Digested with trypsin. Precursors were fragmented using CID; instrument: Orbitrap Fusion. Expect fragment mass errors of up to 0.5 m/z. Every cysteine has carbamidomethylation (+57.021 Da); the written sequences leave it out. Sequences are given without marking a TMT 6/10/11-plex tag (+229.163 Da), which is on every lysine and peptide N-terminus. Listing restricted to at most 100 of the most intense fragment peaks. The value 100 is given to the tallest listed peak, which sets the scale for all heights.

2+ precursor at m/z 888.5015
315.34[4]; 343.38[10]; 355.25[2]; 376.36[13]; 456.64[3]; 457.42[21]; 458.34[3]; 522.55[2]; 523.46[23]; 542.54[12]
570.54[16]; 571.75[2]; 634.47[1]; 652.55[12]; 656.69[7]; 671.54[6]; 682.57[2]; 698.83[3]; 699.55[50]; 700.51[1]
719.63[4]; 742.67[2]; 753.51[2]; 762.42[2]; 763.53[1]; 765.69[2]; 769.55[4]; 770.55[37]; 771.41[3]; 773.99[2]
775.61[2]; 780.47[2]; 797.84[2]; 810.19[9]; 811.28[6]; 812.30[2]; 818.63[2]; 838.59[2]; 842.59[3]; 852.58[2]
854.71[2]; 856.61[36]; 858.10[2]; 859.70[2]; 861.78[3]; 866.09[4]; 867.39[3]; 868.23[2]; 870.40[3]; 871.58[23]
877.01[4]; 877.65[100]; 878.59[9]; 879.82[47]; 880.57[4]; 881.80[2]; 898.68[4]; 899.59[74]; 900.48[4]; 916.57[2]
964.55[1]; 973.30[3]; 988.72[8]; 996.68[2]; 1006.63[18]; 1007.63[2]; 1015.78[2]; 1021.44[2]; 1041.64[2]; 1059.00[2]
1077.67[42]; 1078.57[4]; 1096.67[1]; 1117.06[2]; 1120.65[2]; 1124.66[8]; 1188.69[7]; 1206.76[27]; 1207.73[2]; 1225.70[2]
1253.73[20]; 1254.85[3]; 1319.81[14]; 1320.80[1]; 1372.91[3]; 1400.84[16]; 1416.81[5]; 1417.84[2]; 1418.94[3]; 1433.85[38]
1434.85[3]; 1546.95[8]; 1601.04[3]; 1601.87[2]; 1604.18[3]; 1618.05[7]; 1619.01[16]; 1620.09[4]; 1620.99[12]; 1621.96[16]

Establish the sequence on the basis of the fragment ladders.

Given a precursor m/z of 888.5015 and a charge of 2+, the neutral mass equals 1774.988 Da.

With water plus a proton (19.018) as the starting point, the y ladder from the C-terminus reads:
y1 376.36: +357.34 = K(+229.16)
y2 523.46: +147.10 = F
y3 652.55: +129.09 = E
y5 877.65: +225.10 = a gap, perhaps P + Q
y6 1006.63: +128.98 = E
y7 1077.67: +71.04 = A
y8 1206.76: +129.09 = E
y9 1319.81: +113.05 = L/I
y10 1433.85: +114.04 = N
Between the last y ion and the whole peptide (MH+): 342.15 = L/I with the terminal +229.16

From a start of one proton (1.007), the b ions read from the N-terminal end:
b1 343.38: +342.37 = L/I with the terminal +229.16
b2 457.42: +114.04 = N
b3 570.54: +113.12 = L/I
b4 699.55: +129.01 = E
b5 770.55: +71.00 = A
b6 899.59: +129.04 = E
b7 996.68: +97.09 = P
b8 1124.66: +127.98 = Q
b9 1253.73: +129.07 = E
b10 1400.84: +147.11 = F
Whole peptide (MH+, less water) minus the last b ion: 357.15 = K(+229.16)

The matched peptide is INLEAEPQEFK, calculated mass 1774.987 Da. The ladders do not distinguish L from I.

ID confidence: secure, 99%
Peak labels: 877.65 [y5]; 899.59 [b6]; 699.55 [b4]; 879.82 [p-H2O²⁺]; 1077.67 [y7]; 1433.85 [y10]; 770.55 [b5]; 1206.76 [y8]; 523.46 [y2]; 871.58 [a6]; 457.42 [b2]; 1253.73 [b9]; 1006.63 [y6]; 570.54 [b3]; 1400.84 [b10]; 1319.81 [y9]; 376.36 [y1]; 652.55 [y3]; 542.54 [a3]; 343.38 [b1]; 878.59 [y5 iso1]; 1124.66 [b8]; 988.72 [y6-H2O]; 1188.69 [y8-H2O]; 671.54 [a4]; 1416.81 [y10-NH3]; 1078.57 [y7 iso1]; 315.34 [a1]; 900.48 [b6 iso1]; 1434.85 [y10 iso1]; 1254.85 [b9 iso1]; 771.41 [b5 iso1]; 1372.91 [a10]; 458.34 [b2 iso1]; 753.51 [b5-NH3]; 1207.73 [y8 iso1]; 742.67 [a5]; 682.57 [b4-NH3]; 859.70 [y5-H2O]; 1007.63 [y6 iso1]; 996.68 [b7]; 1417.84 [y10-NH3 iso1]; 1320.80 [y9 iso1]; 700.51 [b4 iso1]